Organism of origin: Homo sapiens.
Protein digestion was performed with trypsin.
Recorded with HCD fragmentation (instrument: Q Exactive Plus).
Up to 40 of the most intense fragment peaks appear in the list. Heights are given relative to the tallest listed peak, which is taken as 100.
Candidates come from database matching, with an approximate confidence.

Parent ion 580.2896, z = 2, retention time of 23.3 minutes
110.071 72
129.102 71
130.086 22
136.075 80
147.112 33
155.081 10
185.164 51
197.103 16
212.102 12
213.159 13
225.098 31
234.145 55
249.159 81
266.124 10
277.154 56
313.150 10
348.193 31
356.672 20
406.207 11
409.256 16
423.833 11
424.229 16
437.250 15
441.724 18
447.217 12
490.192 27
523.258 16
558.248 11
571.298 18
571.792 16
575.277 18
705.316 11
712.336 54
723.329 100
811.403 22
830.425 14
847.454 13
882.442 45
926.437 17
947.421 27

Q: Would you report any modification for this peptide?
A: Nope.

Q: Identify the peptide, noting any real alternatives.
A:
1. VISHPNYDSK, 99%

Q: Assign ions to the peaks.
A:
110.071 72 H immonium
129.102 71 y1-H2O
130.086 22 y1-NH3
136.075 80 Y immonium
147.112 33 y1
155.081 10 ?
185.164 51 a2
197.103 16 internal-SH-CO
212.102 12 internal-PN
213.159 13 b2
225.098 31 internal-SH
234.145 55 y2
249.159 81 ?
266.124 10 ?
277.154 56 ?
313.150 10 ?
348.193 31 ?
356.672 20 ?
406.207 11 b7^2+
409.256 16 a4
423.833 11 ?
424.229 16 ?
437.250 15 b4
441.724 18 ?
447.217 12 ?
490.192 27 internal-PNYD
523.258 16 ?
558.248 11 ?
571.298 18 ?
571.792 16 ?
575.277 18 ?
705.316 11 y6-H2O
712.336 54 ?
723.329 100 y6
811.403 22 b7
830.425 14 ?
847.454 13 ?
882.442 45 ?
926.437 17 b8
947.421 27 y8

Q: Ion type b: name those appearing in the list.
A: b2, b4, b7 and b8.

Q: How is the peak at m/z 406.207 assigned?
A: That peak, m/z 406.207, is b7^2+: the first 7 residues (VISHPNY), charge 2+.

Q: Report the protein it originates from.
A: Transmembrane protease serine 2 (TMPRSS2, O15393), residues 331 to 340.